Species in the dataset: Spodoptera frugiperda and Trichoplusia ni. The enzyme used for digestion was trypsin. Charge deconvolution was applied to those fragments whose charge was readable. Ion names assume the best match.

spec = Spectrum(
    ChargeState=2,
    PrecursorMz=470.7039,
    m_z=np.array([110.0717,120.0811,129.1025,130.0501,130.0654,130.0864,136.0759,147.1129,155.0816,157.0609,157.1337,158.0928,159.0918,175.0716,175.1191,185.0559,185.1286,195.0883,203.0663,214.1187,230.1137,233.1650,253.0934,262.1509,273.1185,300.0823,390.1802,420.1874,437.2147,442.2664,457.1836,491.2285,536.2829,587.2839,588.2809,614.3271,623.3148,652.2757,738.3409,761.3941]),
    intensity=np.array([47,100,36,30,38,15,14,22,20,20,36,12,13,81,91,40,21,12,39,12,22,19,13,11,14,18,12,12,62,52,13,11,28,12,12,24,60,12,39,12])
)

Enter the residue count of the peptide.
Length: 8 residues.

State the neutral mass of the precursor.
Applying (m/z − 1.00728) × 2 yields 939.393 Da.

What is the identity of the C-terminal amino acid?
Residue: arginine (R).

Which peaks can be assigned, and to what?
120.0811 immonium F | 158.0928 y1-NH3 | 175.0716 a2 | 175.1191 y1 | 185.0559 b2-H2O | 203.0663 b2 | 273.1185 y2-NH3 | 300.0823 b3-H2O | 420.1874 y3-NH3 | 437.2147 y3 | 536.2829 y4 | 623.3148 y5 | 738.3409 y6

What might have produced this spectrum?
DSDSVFDR - 0.99

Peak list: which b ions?
b2.

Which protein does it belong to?
Calnexin (LOC113508548, A0A7E5X4Y7, Trichoplusia ni), residues 456 to 463; it is shared, with other genes numbering 1.